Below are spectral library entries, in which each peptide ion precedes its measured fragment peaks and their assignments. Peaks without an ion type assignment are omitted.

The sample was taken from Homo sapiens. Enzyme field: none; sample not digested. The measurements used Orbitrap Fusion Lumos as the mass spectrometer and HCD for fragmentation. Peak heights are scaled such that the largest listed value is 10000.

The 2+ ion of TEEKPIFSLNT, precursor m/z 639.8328
moz=120.066 | relInt=1354 | ann=y1
moz=120.081 | relInt=5400 | ann=imm. F
moz=173.129 | relInt=1569 | ann=internal SL-CO
moz=183.149 | relInt=1907 | ann=internal PI-CO
moz=201.123 | relInt=1707 | ann=internal SL
moz=203.103 | relInt=7069 | ann=a2
moz=211.144 | relInt=1528 | ann=internal PI
moz=213.087 | relInt=854 | ann=b2-H2O
moz=216.098 | relInt=9581 | ann=y2-H2O
moz=217.082 | relInt=10000 | ann=y2-NH3
moz=228.134 | relInt=1973 | ann=internal LN
moz=231.097 | relInt=7020 | ann=b2
moz=234.108 | relInt=5288 | ann=y2
moz=240.134 | relInt=4299 | ann=internal EK-H2O
moz=258.145 | relInt=1623 | ann=internal EK
moz=329.182 | relInt=1283 | ann=y3-H2O
moz=330.165 | relInt=961 | ann=y3-NH3
moz=339.239 | relInt=763 | ann=internal KPI
moz=358.213 | relInt=2934 | ann=internal PIF
moz=360.140 | relInt=2561 | ann=b3
moz=445.245 | relInt=1656 | ann=internal PIFS
moz=457.734 | relInt=1449 | ann=b8-H2O^2
moz=470.225 | relInt=928 | ann=b4-H2O
moz=486.307 | relInt=920 | ann=internal KPIF
moz=488.236 | relInt=1327 | ann=b4
moz=558.328 | relInt=1900 | ann=internal PIFSL
moz=580.800 | relInt=819 | ann=y10-NH3^2
moz=672.376 | relInt=1255 | ann=internal PIFSLN
moz=698.368 | relInt=2958 | ann=b6
moz=773.418 | relInt=918 | ann=y7-H2O
moz=774.406 | relInt=1325 | ann=y7-NH3
moz=791.430 | relInt=1672 | ann=y7
moz=845.440 | relInt=4464 | ann=b7
moz=901.516 | relInt=913 | ann=y8-H2O
moz=914.461 | relInt=4788 | ann=b8-H2O
moz=932.473 | relInt=7319 | ann=b8
moz=1017.562 | relInt=1209 | ann=a9
moz=1027.542 | relInt=1865 | ann=b9-H2O
moz=1030.556 | relInt=971 | ann=y9-H2O
moz=1031.552 | relInt=1183 | ann=y9-H2O isotope
moz=1045.557 | relInt=5367 | ann=b9
moz=1048.566 | relInt=1987 | ann=y9
moz=1160.593 | relInt=1269 | ann=y10-NH3
Confidence: high

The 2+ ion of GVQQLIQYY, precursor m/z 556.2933
moz=129.102 | relInt=4851 | ann=a2
moz=136.076 | relInt=10000 | ann=imm. Y
moz=157.097 | relInt=1118 | ann=b2
moz=182.081 | relInt=7163 | ann=y1
moz=285.156 | relInt=1344 | ann=b3
moz=345.145 | relInt=4338 | ann=y2
moz=355.234 | relInt=1011 | ann=internal QLI
moz=370.210 | relInt=640 | ann=internal QQL
moz=405.216 | relInt=552 | ann=internal IQY
moz=413.214 | relInt=1091 | ann=b4
moz=455.194 | relInt=2334 | ann=y3-H2O
moz=473.203 | relInt=588 | ann=y3
moz=483.292 | relInt=689 | ann=internal QQLI
moz=498.305 | relInt=613 | ann=a5
moz=509.275 | relInt=763 | ann=b5-NH3
moz=526.299 | relInt=3423 | ann=b5
moz=639.384 | relInt=1664 | ann=b6
moz=767.444 | relInt=1152 | ann=b7
Confidence: high

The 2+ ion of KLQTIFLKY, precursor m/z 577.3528
moz=120.081 | relInt=4012 | ann=imm. F
moz=136.076 | relInt=5103 | ann=imm. Y
moz=182.081 | relInt=1754 | ann=y1
moz=215.139 | relInt=611 | ann=internal TI
moz=224.176 | relInt=402 | ann=b2-H2O
moz=233.165 | relInt=560 | ann=internal IF-CO
moz=242.150 | relInt=355 | ann=internal LQ
moz=242.186 | relInt=3171 | ann=b2
moz=261.160 | relInt=357 | ann=internal IF
moz=293.149 | relInt=790 | ann=y2-NH3
moz=310.176 | relInt=5112 | ann=y2
moz=325.187 | relInt=646 | ann=internal LQT-H2O
moz=343.198 | relInt=846 | ann=internal LQT
moz=352.234 | relInt=502 | ann=b3-H2O
moz=353.218 | relInt=466 | ann=b3-NH3
moz=362.207 | relInt=1156 | ann=internal TIF
moz=370.245 | relInt=1262 | ann=b3
moz=389.255 | relInt=793 | ann=internal FLK
moz=423.260 | relInt=759 | ann=y3
moz=453.282 | relInt=401 | ann=b4-H2O
moz=471.293 | relInt=636 | ann=b4
moz=475.291 | relInt=753 | ann=internal TIFL
moz=490.269 | relInt=888 | ann=internal QTIF
moz=502.340 | relInt=440 | ann=internal IFLK
moz=556.381 | relInt=709 | ann=a5
moz=566.367 | relInt=1266 | ann=b5-H2O
moz=568.352 | relInt=663 | ann=prec-H2O^2
moz=568.842 | relInt=1535 | ann=prec-NH3^2
moz=570.327 | relInt=1228 | ann=y4
moz=584.377 | relInt=3004 | ann=b5
moz=683.413 | relInt=483 | ann=y5
moz=703.452 | relInt=582 | ann=a6
moz=713.436 | relInt=1479 | ann=b6-H2O
moz=731.445 | relInt=5062 | ann=b6
moz=784.463 | relInt=1216 | ann=y6
moz=816.535 | relInt=2007 | ann=a7
moz=826.519 | relInt=2138 | ann=b7-H2O
moz=827.511 | relInt=1853 | ann=b7-NH3
moz=844.529 | relInt=10000 | ann=b7
moz=894.516 | relInt=628 | ann=y7-H2O
moz=895.498 | relInt=824 | ann=y7-NH3
moz=912.520 | relInt=2347 | ann=y7
moz=972.628 | relInt=751 | ann=b8
moz=1025.603 | relInt=2263 | ann=y8
Confidence: high

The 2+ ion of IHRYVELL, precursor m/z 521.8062
moz=110.071 | relInt=1404 | ann=imm. H
moz=132.102 | relInt=2598 | ann=y1
moz=136.076 | relInt=2576 | ann=imm. Y
moz=215.139 | relInt=515 | ann=internal EL-CO
moz=243.133 | relInt=454 | ann=internal EL
moz=245.186 | relInt=1510 | ann=y2
moz=251.150 | relInt=876 | ann=b2
moz=335.195 | relInt=1063 | ann=b5^2
moz=399.716 | relInt=7437 | ann=b6^2
moz=407.251 | relInt=374 | ann=b3
moz=456.259 | relInt=2705 | ann=b7^2
moz=465.264 | relInt=2058 | ann=y7^2
moz=512.799 | relInt=396 | ann=prec-H2O^2
moz=548.284 | relInt=389 | ann=internal RYVE
moz=556.300 | relInt=304 | ann=internal HRYV
moz=570.314 | relInt=613 | ann=b4
moz=641.391 | relInt=635 | ann=a5
moz=669.385 | relInt=1338 | ann=b5
moz=770.433 | relInt=1097 | ann=a6
moz=792.461 | relInt=2225 | ann=y6
moz=798.426 | relInt=10000 | ann=b6
moz=883.518 | relInt=777 | ann=a7
moz=911.510 | relInt=2898 | ann=b7
moz=929.523 | relInt=1433 | ann=y7
Confidence: high

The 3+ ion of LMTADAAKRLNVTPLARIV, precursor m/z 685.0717
moz=217.137 | relInt=3283 | ann=a2
moz=245.132 | relInt=1143 | ann=b2
moz=288.119 | relInt=470 | ann=internal TAD
moz=346.180 | relInt=529 | ann=b3
moz=570.014 | relInt=532 | ann=y16^3
moz=603.697 | relInt=1893 | ann=y17^3
moz=604.030 | relInt=2748 | ann=y17^3 isotope
moz=647.377 | relInt=758 | ann=y18^3
moz=647.710 | relInt=1128 | ann=y18^3 isotope
moz=668.446 | relInt=1792 | ann=y6
moz=679.068 | relInt=576 | ann=prec-H2O^3
moz=690.445 | relInt=343 | ann=y12^2
moz=725.967 | relInt=902 | ann=y13^2
moz=761.484 | relInt=2661 | ann=y14^2
moz=769.491 | relInt=884 | ann=y7
moz=818.997 | relInt=2408 | ann=y15^2
moz=819.499 | relInt=2664 | ann=y15^2 isotope
moz=854.514 | relInt=3608 | ann=y16^2
moz=896.032 | relInt=538 | ann=y17-H2O^2
moz=905.039 | relInt=10000 | ann=y17^2
moz=970.566 | relInt=1442 | ann=y18^2
moz=971.061 | relInt=2601 | ann=y18^2 isotope
Confidence: high

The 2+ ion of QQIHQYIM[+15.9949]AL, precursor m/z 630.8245
moz=110.071 | relInt=5585 | ann=imm. H
moz=132.102 | relInt=3736 | ann=y1
moz=136.076 | relInt=10000 | ann=imm. Y
moz=203.139 | relInt=4723 | ann=y2
moz=240.097 | relInt=2727 | ann=b2-NH3
moz=309.159 | relInt=2768 | ann=b5-H2O^2
moz=350.174 | relInt=4315 | ann=y3
moz=390.693 | relInt=4383 | ann=b6-H2O^2
moz=447.236 | relInt=4687 | ann=b7-H2O^2
moz=447.728 | relInt=2264 | ann=b7-NH3^2
moz=456.241 | relInt=4260 | ann=b7^2
moz=489.256 | relInt=3804 | ann=b4-H2O
moz=520.752 | relInt=8598 | ann=b8-H2O^2
moz=529.758 | relInt=2598 | ann=b8^2
moz=618.299 | relInt=2387 | ann=b5-NH3
moz=635.330 | relInt=3054 | ann=b5
moz=781.363 | relInt=9991 | ann=b6-NH3
moz=798.396 | relInt=8122 | ann=b6
moz=894.448 | relInt=7291 | ann=b7-NH3
moz=911.473 | relInt=7999 | ann=b7
Confidence: high